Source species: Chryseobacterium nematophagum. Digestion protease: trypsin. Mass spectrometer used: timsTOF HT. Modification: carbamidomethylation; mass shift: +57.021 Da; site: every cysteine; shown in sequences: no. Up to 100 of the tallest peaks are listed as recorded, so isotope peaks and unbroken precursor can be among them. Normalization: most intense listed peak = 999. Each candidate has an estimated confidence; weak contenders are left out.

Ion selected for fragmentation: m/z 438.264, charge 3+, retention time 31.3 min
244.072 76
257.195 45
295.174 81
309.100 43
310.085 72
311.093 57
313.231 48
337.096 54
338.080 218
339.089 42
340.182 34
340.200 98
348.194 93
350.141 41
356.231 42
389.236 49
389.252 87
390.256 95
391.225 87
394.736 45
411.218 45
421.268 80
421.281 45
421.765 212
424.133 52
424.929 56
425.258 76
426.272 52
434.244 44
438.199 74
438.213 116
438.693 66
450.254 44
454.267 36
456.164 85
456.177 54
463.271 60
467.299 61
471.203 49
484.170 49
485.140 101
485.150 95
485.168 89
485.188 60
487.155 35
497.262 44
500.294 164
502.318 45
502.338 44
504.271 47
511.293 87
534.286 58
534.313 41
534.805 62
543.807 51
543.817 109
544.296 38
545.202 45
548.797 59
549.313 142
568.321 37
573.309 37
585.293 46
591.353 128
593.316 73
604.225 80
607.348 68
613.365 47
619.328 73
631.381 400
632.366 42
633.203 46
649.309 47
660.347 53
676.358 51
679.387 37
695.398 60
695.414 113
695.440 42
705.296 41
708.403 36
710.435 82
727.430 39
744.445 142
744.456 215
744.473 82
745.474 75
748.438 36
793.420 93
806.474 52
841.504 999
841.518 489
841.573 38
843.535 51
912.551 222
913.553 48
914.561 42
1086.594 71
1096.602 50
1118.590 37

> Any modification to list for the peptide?
No modifications to list.

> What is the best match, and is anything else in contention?
LISSAPLEINKK
Reliability: very high

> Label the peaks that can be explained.
389.25 -> y3 +NKK; 502.34 -> y4 +I; 631.38 -> y5 +E; 744.46 -> y6 +L; 841.52 -> y7 +P; 421.27 -> y7 2+; 912.55 -> y8 +A; 500.29 -> y9 2+ +S; 1086.59 -> y10 +S; 543.81 -> y10 2+; 257.20 -> y2-H2O; 613.37 -> y5-H2O; 727.43 -> y6-NH3; 534.81 -> y10-H2O 2+; 591.35 -> y11-H2O 2+; 454.27 -> b5-H2O; 356.23 -> int. INK; 695.41 -> int. PLEINK; 913.55 -> y8 13C; 914.56 -> y8 13C2

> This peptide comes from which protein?
T9SS C-terminal target domain-containing protein (D1632_17680, A0A3M7L6A9), residues 239 to 250.

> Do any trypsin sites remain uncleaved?
The number of missed sites is 1: after K11.